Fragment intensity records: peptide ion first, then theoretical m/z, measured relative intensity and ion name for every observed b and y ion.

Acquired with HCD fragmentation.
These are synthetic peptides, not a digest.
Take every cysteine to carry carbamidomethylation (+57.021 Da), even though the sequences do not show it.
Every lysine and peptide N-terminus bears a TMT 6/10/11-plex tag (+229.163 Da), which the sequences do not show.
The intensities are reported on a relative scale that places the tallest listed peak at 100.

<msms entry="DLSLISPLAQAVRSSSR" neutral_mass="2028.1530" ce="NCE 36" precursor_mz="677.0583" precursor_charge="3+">
<peaks>
<Peak mz="175.119" intensity="43" assignment="y(1)"/>
<Peak mz="345.197" intensity="57" assignment="b(1)"/>
<Peak mz="436.215" intensity="14" assignment="y(4)"/>
<Peak mz="458.281" intensity="29" assignment="b(2)"/>
<Peak mz="545.313" intensity="43" assignment="b(3)"/>
<Peak mz="586.331" intensity="29" assignment="y(11)^2"/>
<Peak mz="629.847" intensity="29" assignment="y(12)^2"/>
<Peak mz="658.397" intensity="100" assignment="b(4)"/>
<Peak mz="686.389" intensity="29" assignment="y(13)^2"/>
<Peak mz="742.931" intensity="14" assignment="y(14)^2"/>
<Peak mz="771.481" intensity="57" assignment="b(5)"/>
<Peak mz="786.447" intensity="43" assignment="y(15)^2"/>
<Peak mz="842.989" intensity="86" assignment="y(16)^2"/>
<Peak mz="858.513" intensity="57" assignment="b(6)"/>
<Peak mz="928.028" intensity="29" assignment="b(16)^2"/>
</peaks>
</msms>

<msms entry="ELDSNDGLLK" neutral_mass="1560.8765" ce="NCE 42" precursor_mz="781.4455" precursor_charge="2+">
<peaks>
<Peak mz="359.213" intensity="100" assignment="b(1)"/>
<Peak mz="376.276" intensity="77" assignment="y(1)"/>
<Peak mz="472.297" intensity="21" assignment="b(2)"/>
<Peak mz="489.360" intensity="33" assignment="y(2)"/>
<Peak mz="587.324" intensity="72" assignment="b(3)"/>
<Peak mz="602.444" intensity="6" assignment="y(3)"/>
<Peak mz="659.465" intensity="38" assignment="y(4)"/>
<Peak mz="674.356" intensity="9" assignment="b(4)"/>
<Peak mz="774.492" intensity="6" assignment="y(5)"/>
<Peak mz="788.399" intensity="9" assignment="b(5)"/>
<Peak mz="888.535" intensity="3" assignment="y(6)"/>
<Peak mz="903.426" intensity="27" assignment="b(6)"/>
<Peak mz="960.447" intensity="21" assignment="b(7)"/>
<Peak mz="975.567" intensity="8" assignment="y(7)"/>
<Peak mz="1073.531" intensity="10" assignment="b(8)"/>
<Peak mz="1090.594" intensity="3" assignment="y(8)"/>
<Peak mz="1186.615" intensity="3" assignment="b(9)"/>
<Peak mz="1203.678" intensity="3" assignment="y(9)"/>
</peaks>
</msms>

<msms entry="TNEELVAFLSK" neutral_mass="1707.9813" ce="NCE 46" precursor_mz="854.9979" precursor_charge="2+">
<peaks>
<Peak mz="331.218" intensity="22" assignment="b(1)"/>
<Peak mz="376.276" intensity="23" assignment="y(1)"/>
<Peak mz="445.261" intensity="20" assignment="b(2)"/>
<Peak mz="463.308" intensity="26" assignment="y(2)"/>
<Peak mz="574.303" intensity="46" assignment="b(3)"/>
<Peak mz="576.392" intensity="12" assignment="y(3)"/>
<Peak mz="703.346" intensity="100" assignment="b(4)"/>
<Peak mz="723.460" intensity="9" assignment="y(4)"/>
<Peak mz="794.497" intensity="10" assignment="y(5)"/>
<Peak mz="816.430" intensity="55" assignment="b(5)"/>
<Peak mz="893.566" intensity="3" assignment="y(6)"/>
<Peak mz="915.498" intensity="26" assignment="b(6)"/>
<Peak mz="986.536" intensity="14" assignment="b(7)"/>
<Peak mz="1006.650" intensity="1" assignment="y(7)"/>
<Peak mz="1133.604" intensity="2" assignment="b(8)"/>
</peaks>
</msms>

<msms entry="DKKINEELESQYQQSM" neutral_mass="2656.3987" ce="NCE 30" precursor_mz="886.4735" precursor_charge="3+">
<peaks>
<Peak mz="150.058" intensity="87" assignment="y(1)"/>
<Peak mz="237.090" intensity="76" assignment="y(2)"/>
<Peak mz="345.197" intensity="29" assignment="b(1)"/>
<Peak mz="351.731" intensity="2" assignment="b(2)^2"/>
<Peak mz="365.149" intensity="36" assignment="y(3)"/>
<Peak mz="493.208" intensity="5" assignment="y(4)"/>
<Peak mz="530.360" intensity="13" assignment="b(3)^2"/>
<Peak mz="586.902" intensity="16" assignment="b(4)^2"/>
<Peak mz="643.924" intensity="19" assignment="b(5)^2"/>
<Peak mz="656.271" intensity="3" assignment="y(5)"/>
<Peak mz="702.455" intensity="4" assignment="b(2)"/>
<Peak mz="708.445" intensity="27" assignment="b(6)^2"/>
<Peak mz="772.966" intensity="74" assignment="b(7)^2"/>
<Peak mz="829.508" intensity="50" assignment="b(8)^2"/>
<Peak mz="894.030" intensity="96" assignment="b(9)^2"/>
<Peak mz="937.546" intensity="58" assignment="b(10)^2"/>
<Peak mz="1001.575" intensity="100" assignment="b(11)^2"/>
<Peak mz="1083.106" intensity="37" assignment="b(12)^2"/>
<Peak mz="1147.136" intensity="23" assignment="b(13)^2"/>
<Peak mz="1211.165" intensity="5" assignment="b(14)^2"/>
</peaks>
</msms>

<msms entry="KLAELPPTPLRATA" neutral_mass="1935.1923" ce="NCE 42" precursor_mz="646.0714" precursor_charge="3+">
<peaks>
<Peak mz="191.103" intensity="2" assignment="y(2)"/>
<Peak mz="294.218" intensity="17" assignment="b(1)^2"/>
<Peak mz="314.692" intensity="5" assignment="y(6)^2"/>
<Peak mz="350.760" intensity="22" assignment="b(2)^2"/>
<Peak mz="386.278" intensity="38" assignment="b(3)^2"/>
<Peak mz="413.743" intensity="1" assignment="y(8)^2"/>
<Peak mz="418.241" intensity="3" assignment="y(4)"/>
<Peak mz="450.800" intensity="100" assignment="b(4)^2"/>
<Peak mz="462.269" intensity="6" assignment="y(9)^2"/>
<Peak mz="507.342" intensity="26" assignment="b(5)^2"/>
<Peak mz="531.325" intensity="2" assignment="y(5)"/>
<Peak mz="555.868" intensity="8" assignment="b(6)^2"/>
<Peak mz="587.428" intensity="14" assignment="b(1)"/>
<Peak mz="628.378" intensity="24" assignment="y(6)"/>
<Peak mz="654.918" intensity="2" assignment="b(8)^2"/>
<Peak mz="700.512" intensity="7" assignment="b(2)"/>
<Peak mz="729.425" intensity="7" assignment="y(7)"/>
<Peak mz="771.549" intensity="9" assignment="b(3)"/>
<Peak mz="826.478" intensity="28" assignment="y(8)"/>
<Peak mz="900.592" intensity="20" assignment="b(4)"/>
<Peak mz="923.531" intensity="26" assignment="y(9)"/>
<Peak mz="1013.676" intensity="4" assignment="b(5)"/>
<Peak mz="1036.615" intensity="4" assignment="y(10)"/>
<Peak mz="1165.658" intensity="2" assignment="y(11)"/>
<Peak mz="1236.695" intensity="1" assignment="y(12)"/>
<Peak mz="1349.779" intensity="2" assignment="y(13)"/>
</peaks>
</msms>

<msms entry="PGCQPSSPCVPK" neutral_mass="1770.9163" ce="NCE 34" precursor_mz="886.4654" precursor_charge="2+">
<peaks>
<Peak mz="376.276" intensity="7" assignment="y(1)"/>
<Peak mz="384.244" intensity="4" assignment="b(2)"/>
<Peak mz="473.328" intensity="100" assignment="y(2)"/>
<Peak mz="544.275" intensity="13" assignment="b(3)"/>
<Peak mz="572.397" intensity="6" assignment="y(3)"/>
<Peak mz="672.334" intensity="39" assignment="b(4)"/>
<Peak mz="732.428" intensity="1" assignment="y(4)"/>
<Peak mz="769.386" intensity="1" assignment="b(5)"/>
<Peak mz="829.480" intensity="22" assignment="y(5)"/>
<Peak mz="856.418" intensity="9" assignment="b(6)"/>
<Peak mz="916.512" intensity="5" assignment="y(6)"/>
<Peak mz="943.451" intensity="21" assignment="b(7)"/>
<Peak mz="1003.544" intensity="2" assignment="y(7)"/>
<Peak mz="1100.597" intensity="19" assignment="y(8)"/>
<Peak mz="1200.534" intensity="11" assignment="b(9)"/>
<Peak mz="1299.602" intensity="15" assignment="b(10)"/>
</peaks>
</msms>

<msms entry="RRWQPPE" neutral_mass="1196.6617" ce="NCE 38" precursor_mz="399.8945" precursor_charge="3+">
<peaks>
<Peak mz="148.060" intensity="7" assignment="y(1)"/>
<Peak mz="193.639" intensity="2" assignment="b(1)^2"/>
<Peak mz="245.113" intensity="100" assignment="y(2)"/>
<Peak mz="271.690" intensity="27" assignment="b(2)^2"/>
<Peak mz="342.166" intensity="52" assignment="y(3)"/>
<Peak mz="364.730" intensity="86" assignment="b(3)^2"/>
<Peak mz="386.271" intensity="5" assignment="b(1)"/>
<Peak mz="428.759" intensity="64" assignment="b(4)^2"/>
<Peak mz="477.285" intensity="7" assignment="b(5)^2"/>
<Peak mz="542.372" intensity="5" assignment="b(2)"/>
<Peak mz="728.452" intensity="5" assignment="b(3)"/>
</peaks>
</msms>

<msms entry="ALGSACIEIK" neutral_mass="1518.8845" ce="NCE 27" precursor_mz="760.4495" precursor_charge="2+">
<peaks>
<Peak mz="301.207" intensity="91" assignment="b(1)"/>
<Peak mz="376.276" intensity="100" assignment="y(1)"/>
<Peak mz="414.291" intensity="81" assignment="b(2)"/>
<Peak mz="471.313" intensity="27" assignment="b(3)"/>
<Peak mz="489.360" intensity="76" assignment="y(2)"/>
<Peak mz="558.345" intensity="27" assignment="b(4)"/>
<Peak mz="610.350" intensity="7" assignment="y(9)^2"/>
<Peak mz="618.402" intensity="41" assignment="y(3)"/>
<Peak mz="629.382" intensity="28" assignment="b(5)"/>
<Peak mz="731.486" intensity="20" assignment="y(4)"/>
<Peak mz="789.413" intensity="32" assignment="b(6)"/>
<Peak mz="891.517" intensity="23" assignment="y(5)"/>
<Peak mz="902.497" intensity="19" assignment="b(7)"/>
<Peak mz="962.554" intensity="15" assignment="y(6)"/>
<Peak mz="1031.539" intensity="46" assignment="b(8)"/>
<Peak mz="1049.586" intensity="14" assignment="y(7)"/>
<Peak mz="1106.608" intensity="41" assignment="y(8)"/>
<Peak mz="1144.623" intensity="26" assignment="b(9)"/>
<Peak mz="1219.692" intensity="26" assignment="y(9)"/>
</peaks>
</msms>

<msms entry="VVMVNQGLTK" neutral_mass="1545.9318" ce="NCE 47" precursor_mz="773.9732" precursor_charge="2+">
<peaks>
<Peak mz="329.239" intensity="100" assignment="b(1)"/>
<Peak mz="376.276" intensity="27" assignment="y(1)"/>
<Peak mz="428.307" intensity="79" assignment="b(2)"/>
<Peak mz="477.323" intensity="18" assignment="y(2)"/>
<Peak mz="559.348" intensity="46" assignment="b(3)"/>
<Peak mz="590.407" intensity="4" assignment="y(3)"/>
<Peak mz="647.429" intensity="9" assignment="y(4)"/>
<Peak mz="658.416" intensity="11" assignment="b(4)"/>
<Peak mz="772.459" intensity="7" assignment="b(5)"/>
<Peak mz="775.488" intensity="2" assignment="y(5)"/>
<Peak mz="889.530" intensity="4" assignment="y(6)"/>
<Peak mz="900.517" intensity="3" assignment="b(6)"/>
<Peak mz="957.539" intensity="3" assignment="b(7)"/>
<Peak mz="988.599" intensity="1" assignment="y(7)"/>
</peaks>
</msms>

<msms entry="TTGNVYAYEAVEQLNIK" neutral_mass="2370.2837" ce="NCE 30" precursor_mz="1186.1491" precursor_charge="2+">
<peaks>
<Peak mz="331.218" intensity="24" assignment="b(1)"/>
<Peak mz="376.276" intensity="100" assignment="y(1)"/>
<Peak mz="432.266" intensity="14" assignment="b(2)"/>
<Peak mz="489.287" intensity="10" assignment="b(3)"/>
<Peak mz="489.360" intensity="36" assignment="y(2)"/>
<Peak mz="603.330" intensity="36" assignment="b(4)"/>
<Peak mz="603.403" intensity="45" assignment="y(3)"/>
<Peak mz="702.398" intensity="79" assignment="b(5)"/>
<Peak mz="716.487" intensity="36" assignment="y(4)"/>
<Peak mz="844.545" intensity="36" assignment="y(5)"/>
<Peak mz="865.462" intensity="76" assignment="b(6)"/>
<Peak mz="936.499" intensity="69" assignment="b(7)"/>
<Peak mz="973.588" intensity="62" assignment="y(6)"/>
<Peak mz="1072.656" intensity="31" assignment="y(7)"/>
<Peak mz="1099.562" intensity="48" assignment="b(8)"/>
<Peak mz="1143.693" intensity="45" assignment="y(8)"/>
<Peak mz="1228.605" intensity="62" assignment="b(9)"/>
<Peak mz="1272.736" intensity="38" assignment="y(9)"/>
<Peak mz="1299.642" intensity="48" assignment="b(10)"/>
<Peak mz="1398.710" intensity="43" assignment="b(11)"/>
<Peak mz="1435.799" intensity="48" assignment="y(10)"/>
<Peak mz="1506.837" intensity="48" assignment="y(11)"/>
<Peak mz="1527.753" intensity="38" assignment="b(12)"/>
<Peak mz="1655.811" intensity="21" assignment="b(13)"/>
<Peak mz="1669.900" intensity="45" assignment="y(12)"/>
<Peak mz="1768.968" intensity="21" assignment="y(13)"/>
<Peak mz="1882.938" intensity="19" assignment="b(15)"/>
<Peak mz="1940.033" intensity="7" assignment="y(15)"/>
<Peak mz="1996.022" intensity="14" assignment="b(16)"/>
</peaks>
</msms>

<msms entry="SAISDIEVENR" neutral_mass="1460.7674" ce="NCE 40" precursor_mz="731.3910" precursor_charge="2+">
<peaks>
<Peak mz="175.119" intensity="89" assignment="y(1)"/>
<Peak mz="289.162" intensity="65" assignment="y(2)"/>
<Peak mz="317.202" intensity="32" assignment="b(1)"/>
<Peak mz="388.239" intensity="43" assignment="b(2)"/>
<Peak mz="501.323" intensity="39" assignment="b(3)"/>
<Peak mz="517.273" intensity="29" assignment="y(4)"/>
<Peak mz="537.775" intensity="5" assignment="y(9)^2"/>
<Peak mz="646.315" intensity="12" assignment="y(5)"/>
<Peak mz="703.382" intensity="100" assignment="b(5)"/>
<Peak mz="759.400" intensity="56" assignment="y(6)"/>
<Peak mz="816.466" intensity="28" assignment="b(6)"/>
<Peak mz="874.427" intensity="13" assignment="y(7)"/>
<Peak mz="945.509" intensity="53" assignment="b(7)"/>
<Peak mz="961.458" intensity="21" assignment="y(8)"/>
<Peak mz="1044.578" intensity="10" assignment="b(8)"/>
<Peak mz="1074.543" intensity="17" assignment="y(9)"/>
<Peak mz="1145.580" intensity="13" assignment="y(10)"/>
<Peak mz="1173.620" intensity="13" assignment="b(9)"/>
</peaks>
</msms>

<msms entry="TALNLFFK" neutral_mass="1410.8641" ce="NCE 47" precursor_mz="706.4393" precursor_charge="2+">
<peaks>
<Peak mz="331.218" intensity="82" assignment="b(1)"/>
<Peak mz="376.276" intensity="48" assignment="y(1)"/>
<Peak mz="402.255" intensity="100" assignment="b(2)"/>
<Peak mz="515.339" intensity="52" assignment="b(3)"/>
<Peak mz="523.344" intensity="40" assignment="y(2)"/>
<Peak mz="629.382" intensity="97" assignment="b(4)"/>
<Peak mz="670.413" intensity="23" assignment="y(3)"/>
<Peak mz="742.466" intensity="23" assignment="b(5)"/>
<Peak mz="783.497" intensity="8" assignment="y(4)"/>
<Peak mz="889.534" intensity="6" assignment="b(6)"/>
<Peak mz="897.540" intensity="5" assignment="y(5)"/>
<Peak mz="1010.624" intensity="2" assignment="y(6)"/>
<Peak mz="1036.603" intensity="1" assignment="b(7)"/>
<Peak mz="1081.661" intensity="2" assignment="y(7)"/>
</peaks>
</msms>

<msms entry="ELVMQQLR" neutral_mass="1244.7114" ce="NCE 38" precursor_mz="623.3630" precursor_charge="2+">
<peaks>
<Peak mz="175.119" intensity="75" assignment="y(1)"/>
<Peak mz="288.203" intensity="9" assignment="y(2)"/>
<Peak mz="359.213" intensity="62" assignment="b(1)"/>
<Peak mz="416.262" intensity="7" assignment="y(3)"/>
<Peak mz="472.297" intensity="47" assignment="b(2)"/>
<Peak mz="544.320" intensity="6" assignment="y(4)"/>
<Peak mz="571.365" intensity="100" assignment="b(3)"/>
<Peak mz="675.361" intensity="20" assignment="y(5)"/>
<Peak mz="702.406" intensity="54" assignment="b(4)"/>
<Peak mz="774.429" intensity="18" assignment="y(6)"/>
<Peak mz="830.464" intensity="33" assignment="b(5)"/>
<Peak mz="887.513" intensity="36" assignment="y(7)"/>
<Peak mz="958.523" intensity="21" assignment="b(6)"/>
</peaks>
</msms>